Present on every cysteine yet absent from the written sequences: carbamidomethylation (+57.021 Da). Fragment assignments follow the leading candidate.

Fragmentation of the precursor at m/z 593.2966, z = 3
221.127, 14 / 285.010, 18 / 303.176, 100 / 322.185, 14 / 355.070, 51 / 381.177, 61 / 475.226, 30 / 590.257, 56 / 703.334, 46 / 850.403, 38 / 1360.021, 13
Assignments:
  303.176 y2
  475.226 y4
  590.257 y5
  703.334 y6
  850.403 y7
  221.127 a2
  381.177 int(PPAD)
Suggested sequence: FTVTPPADVFIDGDQR (prob. 0.90)
Matched intensity: 78%
Backbone bonds with an ion: 5 of 15
Protein match: Photosystem II extrinsic protein U (psbU, P74765)
Protein positions: 117-132
Precursor neutral mass: 1776.868 Da
Residues whose order the peaks leave open: F1-V9, G13-D14, Q15-R16

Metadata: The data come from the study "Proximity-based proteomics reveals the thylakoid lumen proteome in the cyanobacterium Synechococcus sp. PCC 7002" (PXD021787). The study's record names Synechococcus sp. and Picosynechococcus sp. PCC 7002. In vivo biotin-phenol/H2O2 labelling, bead-beating lysis in RIPA buffer, streptavidin bead enrichment, on-bead trypsin digestion, STAGE-tip desalting; nanoLC on BEH C18 with a 160 min gradient, Q Exactive HF-X top-12 DDA; MaxQuant LFQ. The sample: strain: PCC 7002; material: cells; medium: A+ medium, 37 °C, continuous light; treatment: biotin-phenol 2.5 mM 30 min then H2O2 10 mM 1 min (APEX2 labelling); extract: streptavidin enrichment of biotinylated proteins, on-bead trypsin digest. Digestion of the proteins employed trypsin. MS/MS acquired on Q Exactive HF-X. Processing: isotope clusters collapsed and converted to charge 1; other peaks left as measured.